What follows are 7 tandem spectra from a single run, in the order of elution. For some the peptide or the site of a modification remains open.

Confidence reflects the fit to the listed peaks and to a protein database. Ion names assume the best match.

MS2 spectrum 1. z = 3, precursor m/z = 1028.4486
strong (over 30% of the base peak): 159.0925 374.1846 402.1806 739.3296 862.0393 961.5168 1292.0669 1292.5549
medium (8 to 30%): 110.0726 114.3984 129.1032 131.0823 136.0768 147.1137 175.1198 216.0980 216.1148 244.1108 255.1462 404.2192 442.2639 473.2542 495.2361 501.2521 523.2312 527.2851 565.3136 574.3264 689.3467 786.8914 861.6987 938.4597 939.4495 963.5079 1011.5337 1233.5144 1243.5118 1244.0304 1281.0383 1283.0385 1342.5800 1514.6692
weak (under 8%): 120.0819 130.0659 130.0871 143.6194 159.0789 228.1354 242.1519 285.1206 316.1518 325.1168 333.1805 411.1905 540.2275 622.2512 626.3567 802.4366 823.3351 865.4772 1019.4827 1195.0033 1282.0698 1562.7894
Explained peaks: immonium H (110.0726), a2 (131.0823), immonium Y (136.0768), b2 (159.0789), immonium W (159.0925), b3 (216.0980), y2 (255.1462), a4 (374.1846), b4 (402.1806), a5 (473.2542), b5 (501.2521), internal-PEEEH (622.2512), y6 (739.3296), y8 (938.4597), y22++ (1195.0033), y23++ (1243.5118), y24-H2O++ (1283.0385), y24++ (1292.0669)
Interpretation: SAGWVPPSEEEMATSTGYAGDAKPEEEHV with a sodium ion in place of a proton (+21.982 Da); the site is not settled
Conf.: 0.40
Close rivals: -

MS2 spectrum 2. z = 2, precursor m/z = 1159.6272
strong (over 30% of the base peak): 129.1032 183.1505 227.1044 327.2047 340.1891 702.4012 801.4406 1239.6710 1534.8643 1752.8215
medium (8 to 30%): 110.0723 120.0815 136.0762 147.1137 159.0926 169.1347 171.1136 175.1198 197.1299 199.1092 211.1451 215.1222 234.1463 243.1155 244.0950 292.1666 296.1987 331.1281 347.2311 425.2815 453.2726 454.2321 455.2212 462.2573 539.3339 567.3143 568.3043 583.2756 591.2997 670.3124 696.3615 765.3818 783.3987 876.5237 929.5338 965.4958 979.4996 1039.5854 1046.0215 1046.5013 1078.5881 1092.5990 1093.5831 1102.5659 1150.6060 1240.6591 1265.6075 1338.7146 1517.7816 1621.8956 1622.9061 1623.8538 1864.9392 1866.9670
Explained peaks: immonium F (120.0815), y1-H2O (129.1032), immonium Y (136.0762), y1 (147.1137), internal-PV-CO (169.1347), a2 (183.1505), internal-PV (197.1299), internal-PE-CO (199.1092), b2 (211.1451), internal-PE (227.1044), y2 (234.1463), internal-NE (244.0950), internal-YK (292.1666), internal-PVV (296.1987), internal-NES (331.1281), b3 (340.1891), y3 (347.2311), a4 (425.2815), b4 (453.2726), internal-PEIN (454.2321), y4 (462.2573), b5 (567.3143), internal-PIEDL (568.3043), internal-PEINE (583.2756), y5 (591.2997), internal-PEINES (670.3124), b6 (696.3615), b7-H2O (765.3818), b7 (783.3987), y7 (801.4406), y8 (929.5338), b10 (1078.5881), y9 (1092.5990), y19-H2O++ (1093.5831), precursor-NH3++ (1150.6060), y10 (1239.6710), y13 (1534.8643), y14 (1621.8956), y14 isotope (1622.9061)
Interpretation: LPEINESPVVFYKPIEDLSK selected as M+1
Conf.: 0.99
Close rivals: -
Mods: none
Explained intensity: 66%
Bond coverage: 15 of 19
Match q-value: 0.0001

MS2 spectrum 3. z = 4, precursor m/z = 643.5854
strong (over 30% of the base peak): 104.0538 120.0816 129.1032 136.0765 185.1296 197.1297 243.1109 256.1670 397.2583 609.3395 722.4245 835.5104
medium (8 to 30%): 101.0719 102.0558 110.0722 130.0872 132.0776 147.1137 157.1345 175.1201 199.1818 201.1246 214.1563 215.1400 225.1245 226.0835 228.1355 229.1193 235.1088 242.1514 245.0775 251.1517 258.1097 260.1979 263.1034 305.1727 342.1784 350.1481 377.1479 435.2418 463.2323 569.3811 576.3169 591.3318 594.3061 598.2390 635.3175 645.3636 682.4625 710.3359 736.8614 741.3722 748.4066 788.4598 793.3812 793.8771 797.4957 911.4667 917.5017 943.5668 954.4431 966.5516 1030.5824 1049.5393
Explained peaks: a1 (101.0719), immonium E (102.0558), immonium M (104.0538), immonium H (110.0722), y1-H2O (129.1032), y1-NH3 (130.0872), immonium Y (136.0765), y1 (147.1137), internal-LD-CO (201.1246), a2 (214.1563), b2-NH3 (225.1245), internal-LN (228.1355), internal-LD (229.1193), b2 (242.1514), internal-NQ (243.1109), internal-DE (245.0775), internal-HL (251.1517), y2 (260.1979), y5++ (305.1727), internal-PDH (350.1481), y3 (397.2583), internal-LPDH (463.2323), y5-H2O (591.3318), b5-NH3 (598.2390), y5 (609.3395), b6-H2O (710.3359), y6 (722.4245), b13-H2O++ (793.3812), b13-NH3++ (793.8771), y7 (835.5104), b8-NH3 (954.4431), y8 (966.5516)
Interpretation: QLDEELKDYLNQNMILPDHLK selected as M+2
Conf.: 0.90
Close rivals: -
Mods: none
Explained intensity: 58%
Bond coverage: 8 of 20
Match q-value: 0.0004

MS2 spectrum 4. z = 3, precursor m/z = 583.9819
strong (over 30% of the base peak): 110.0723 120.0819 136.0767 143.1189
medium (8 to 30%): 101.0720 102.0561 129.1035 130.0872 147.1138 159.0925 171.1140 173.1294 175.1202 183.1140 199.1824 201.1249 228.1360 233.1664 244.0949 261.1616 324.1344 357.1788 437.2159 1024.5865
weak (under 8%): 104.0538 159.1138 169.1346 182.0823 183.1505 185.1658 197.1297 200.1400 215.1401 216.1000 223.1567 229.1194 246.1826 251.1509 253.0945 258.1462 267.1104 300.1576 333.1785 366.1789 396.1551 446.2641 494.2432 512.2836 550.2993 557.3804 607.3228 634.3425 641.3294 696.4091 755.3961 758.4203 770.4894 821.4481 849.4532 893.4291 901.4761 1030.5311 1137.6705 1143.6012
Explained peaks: immonium E (102.0561), immonium H (110.0723), immonium F (120.0819), y1-H2O (129.1035), y1-NH3 (130.0872), a2 (143.1189), y1 (147.1138), b2 (171.1140), internal-EV-CO (201.1249), internal-HL-CO (223.1567), internal-EV (229.1194), internal-FL-CO (233.1664), y2 (246.1826), internal-HL (251.1509), internal-N[Deamidated]H (253.0945), internal-FL (261.1616), internal-EH (267.1104), internal-IAN[Deamidated] (300.1576), internal-AN[Deamidated]H (324.1344), b4 (357.1788), internal-N[Deamidated]HL (366.1789), internal-EHE (396.1551), internal-IAN[Deamidated]H (437.2159), b5 (494.2432), y4 (512.2836), b6 (607.3228), y5 (641.3294), b8 (849.4532), y7 (901.4761), y8 (1030.5311), y9 (1143.6012)
Interpretation: GIAN[Deamidated]HLIEFLEHEVK
Conf.: 0.95
Close rivals: -
Mods: deamidation on N4
Explained intensity: 63%
Bond coverage: 10 of 14
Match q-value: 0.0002

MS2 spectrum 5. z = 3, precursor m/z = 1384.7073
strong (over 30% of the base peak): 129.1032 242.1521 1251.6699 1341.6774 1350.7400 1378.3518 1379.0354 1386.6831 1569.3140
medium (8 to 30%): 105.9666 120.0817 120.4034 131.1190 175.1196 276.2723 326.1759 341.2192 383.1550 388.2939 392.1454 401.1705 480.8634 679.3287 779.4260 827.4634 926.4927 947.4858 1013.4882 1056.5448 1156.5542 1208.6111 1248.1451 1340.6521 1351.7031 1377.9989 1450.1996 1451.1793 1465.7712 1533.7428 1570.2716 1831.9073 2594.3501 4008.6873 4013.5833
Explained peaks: immonium F (120.0817), y1-H2O (129.1032), b2 (242.1521), b3 (341.2192), y3 (388.2939), internal-FED (392.1454), y6 (779.4260), y7 (926.4927), b9 (1013.4882), y10 (1251.6699), y23++ (1340.6521), y11 (1350.7400), precursor-NH3+++ (1377.9989), y12 (1465.7712)
Interpretation: LQVADNKDEAASNISTFLNSSIVEHDVPVEFFEDLKK selected as M+3
Conf.: 0.50
Close rivals: LQVADN[Deamidated]KDEAASNISTFLNSSIVEHDVPVEFFEDLKK selected as M+2, 0.15; LQVADNKDEAASN[Deamidated]ISTFLNSSIVEHDVPVEFFEDLKK selected as M+2, 0.15; LQVADNKDEAASNISTFLN[Deamidated]SSIVEHDVPVEFFEDLKK selected as M+2, 0.10
Deamidation and a 13C precursor both add about 1 Da.

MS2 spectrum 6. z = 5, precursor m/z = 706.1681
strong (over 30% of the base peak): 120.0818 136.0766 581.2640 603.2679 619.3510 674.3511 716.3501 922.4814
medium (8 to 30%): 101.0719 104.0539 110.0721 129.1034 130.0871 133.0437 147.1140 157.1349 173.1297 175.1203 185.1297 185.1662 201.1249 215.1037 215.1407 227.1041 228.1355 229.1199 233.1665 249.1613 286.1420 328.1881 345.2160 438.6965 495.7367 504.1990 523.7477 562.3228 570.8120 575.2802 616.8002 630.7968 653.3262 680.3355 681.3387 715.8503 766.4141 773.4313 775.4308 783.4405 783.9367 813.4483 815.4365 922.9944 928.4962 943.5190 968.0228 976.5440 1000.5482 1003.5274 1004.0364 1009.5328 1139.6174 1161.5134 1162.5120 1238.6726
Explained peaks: immonium Q (101.0719), immonium H (110.0721), immonium F (120.0818), y1-H2O (129.1034), y1-NH3 (130.0871), immonium C(cam) (133.0437), immonium Y (136.0766), y1 (147.1140), internal-SI-CO (173.1297), internal-SI (201.1249), internal-DV (215.1037), internal-DL (229.1199), internal-LGD (286.1420), internal-IVD (328.1881), b7++ (438.6965), b4 (504.1990), b9++ (523.7477), b10++ (581.2640), b5 (603.2679), y5 (619.3510), b11++ (630.7968), b12++ (680.3355), b13++ (715.8503), b6 (716.3501), y13++ (783.4405), y13++ isotope (783.9367), y8 (976.5440), y9 (1139.6174), b10 (1161.5134), b10 isotope (1162.5120), y10 (1238.6726)
Interpretation: DHHNVIC[Carbamidomethyl]LGDVVASGANSIVDLVYTQKPVFEK selected as M+2
Conf.: 0.85
Close rivals: -
Mods: carbamidomethylation on C7
Explained intensity: 57%
Bond coverage: 15 of 31
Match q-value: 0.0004

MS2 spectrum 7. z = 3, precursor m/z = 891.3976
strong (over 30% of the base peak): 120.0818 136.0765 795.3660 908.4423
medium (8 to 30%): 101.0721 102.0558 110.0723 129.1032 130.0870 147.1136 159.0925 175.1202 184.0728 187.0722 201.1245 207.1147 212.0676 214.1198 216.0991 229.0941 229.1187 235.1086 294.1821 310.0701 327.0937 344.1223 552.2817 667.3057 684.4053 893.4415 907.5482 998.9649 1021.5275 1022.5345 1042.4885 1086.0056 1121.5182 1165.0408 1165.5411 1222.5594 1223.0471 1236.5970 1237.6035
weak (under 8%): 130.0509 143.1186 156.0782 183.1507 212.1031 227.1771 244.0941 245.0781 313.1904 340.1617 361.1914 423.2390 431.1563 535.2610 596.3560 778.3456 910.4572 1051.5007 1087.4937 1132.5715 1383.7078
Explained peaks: immonium Q (101.0721), immonium E (102.0558), immonium F (120.0818), y1 (175.1202), internal-SI (201.1245), internal-SF-CO (207.1147), b2-NH3 (212.0676), internal-SQ (216.0991), internal-LL (227.1771), b2 (229.0941), internal-SF (235.1086), internal-QD (244.0941), internal-DE (245.0781), b3-NH3 (327.0937), b3 (344.1223), y3 (423.2390), b4 (431.1563), y4-NH3 (535.2610), y4 (552.2817), y5 (667.3057), y6-NH3 (778.3456), y6 (795.3660), y7 (908.4423), y16++ (998.9649), y8 (1021.5275), y8 isotope (1022.5345), y17++ (1042.4885), y18++ (1086.0056), y19++ (1121.5182), y9-NH3 (1132.5715), y20++ (1165.0408), y20++ isotope (1165.5411), y21++ (1222.5594), y11 (1383.7078)
Interpretation: NNDSASSFSIDEFSQLLQDETFR, carrying a sodium ion in place of a proton (+21.982 Da) at an undetermined site
Conf.: 0.90
Close rivals: -

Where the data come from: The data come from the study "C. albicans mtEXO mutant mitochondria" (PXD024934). The biological source of the sample is Candida albicans. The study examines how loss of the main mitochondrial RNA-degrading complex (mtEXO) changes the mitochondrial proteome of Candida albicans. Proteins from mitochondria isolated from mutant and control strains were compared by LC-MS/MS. Conditions of this sample: material: isolated mitochondria; extract: FASP trypsin digest. The protease used was trypsin. The measurements used LTQ Orbitrap Elite as the mass spectrometer and HCD for fragmentation.